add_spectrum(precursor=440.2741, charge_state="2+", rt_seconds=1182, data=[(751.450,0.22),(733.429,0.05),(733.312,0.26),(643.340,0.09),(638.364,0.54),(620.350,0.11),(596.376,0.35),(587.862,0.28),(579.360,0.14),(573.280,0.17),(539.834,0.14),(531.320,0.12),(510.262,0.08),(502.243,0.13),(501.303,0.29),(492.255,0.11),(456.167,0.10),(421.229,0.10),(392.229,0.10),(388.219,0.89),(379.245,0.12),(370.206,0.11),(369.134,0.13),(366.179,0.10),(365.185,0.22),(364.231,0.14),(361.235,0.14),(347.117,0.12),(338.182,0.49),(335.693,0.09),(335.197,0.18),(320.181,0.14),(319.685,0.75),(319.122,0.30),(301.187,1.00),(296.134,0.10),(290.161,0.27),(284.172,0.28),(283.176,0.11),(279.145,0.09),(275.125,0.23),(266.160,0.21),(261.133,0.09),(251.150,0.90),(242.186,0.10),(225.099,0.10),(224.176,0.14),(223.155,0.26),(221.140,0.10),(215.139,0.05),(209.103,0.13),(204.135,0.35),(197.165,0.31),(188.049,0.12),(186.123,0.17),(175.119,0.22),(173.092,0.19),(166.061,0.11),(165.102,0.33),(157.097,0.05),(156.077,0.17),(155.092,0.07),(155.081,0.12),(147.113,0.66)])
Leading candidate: KIHLSPGK [secure, 99%]
Modifications: none | Theoretical neutral mass: 878.5338 Da | Explained intensity: 54% | Bond coverage: 7 of 7 | Protein match: Vanin 2 (VNN1, A0A5F5Q314) | Position in protein: 448-455 | Peptide ends: one end was not made by the enzyme | Stretches of unproven order: none
Ion assignments: y1+ at 147.113 | PG internal at 155.081 | y2-H2O+ at 186.123 | y2+ at 204.135 | IH-CO internal at 223.155 | b2-H2O+ at 224.176 | b2+ at 242.186 | IH internal at 251.150 | y3-H2O+ at 283.176 | y3+ at 301.187 | y6++ at 319.685 | HLS internal at 338.182 | b3-H2O+ at 361.235 | IHL internal at 364.231 | y4-H2O+ at 370.206 | b3+ at 379.245 | y4+ at 388.219 | y5+ at 501.303 | b5+ at 579.360 | y6-H2O+ at 620.350 | y6+ at 638.364 | b7+ at 733.429 | y7+ at 751.450

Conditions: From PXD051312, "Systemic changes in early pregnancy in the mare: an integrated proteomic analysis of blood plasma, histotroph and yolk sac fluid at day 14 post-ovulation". Organism: Equus caballus. Enzyme used for proteolysis: trypsin. Peptides were fragmented with HCD.